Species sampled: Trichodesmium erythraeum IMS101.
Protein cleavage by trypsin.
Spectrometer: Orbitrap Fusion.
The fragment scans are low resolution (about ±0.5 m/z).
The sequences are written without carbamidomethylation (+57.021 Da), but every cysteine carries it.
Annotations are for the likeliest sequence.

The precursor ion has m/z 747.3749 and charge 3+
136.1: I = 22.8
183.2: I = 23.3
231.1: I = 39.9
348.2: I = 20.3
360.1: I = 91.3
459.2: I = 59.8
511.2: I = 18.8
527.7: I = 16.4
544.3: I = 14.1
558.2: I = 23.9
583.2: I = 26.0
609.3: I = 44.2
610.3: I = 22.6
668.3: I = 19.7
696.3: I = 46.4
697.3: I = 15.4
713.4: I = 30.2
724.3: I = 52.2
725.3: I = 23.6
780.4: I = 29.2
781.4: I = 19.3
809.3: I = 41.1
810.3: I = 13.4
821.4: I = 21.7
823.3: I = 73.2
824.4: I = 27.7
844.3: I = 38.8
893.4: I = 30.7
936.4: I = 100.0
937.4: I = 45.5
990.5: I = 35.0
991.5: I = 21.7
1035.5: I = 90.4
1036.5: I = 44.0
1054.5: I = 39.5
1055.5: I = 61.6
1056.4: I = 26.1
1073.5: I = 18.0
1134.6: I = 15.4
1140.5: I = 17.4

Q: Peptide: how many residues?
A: It has 19 residues.

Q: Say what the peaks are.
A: 136.1 -> imm(Y), 348.2 -> y3, 511.2 -> y4, 527.7 -> y9^2+, 583.2 -> b5, 610.3 -> y5, 668.3 -> a6, 696.3 -> b6, 697.3 -> b6 13C, 809.3 -> b7, 810.3 -> b7 13C, 844.3 -> y7, 990.5 -> b17^2+, 1035.5 -> y17^2+, 1054.5 -> y9, 1073.5 -> b9

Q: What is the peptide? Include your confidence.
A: GLDCHIIYTIPISM(ox)VYSNK
Probability correct: 99%

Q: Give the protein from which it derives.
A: Uncharacterized protein (Tery_3997, Q10XK4), residues 245 to 263.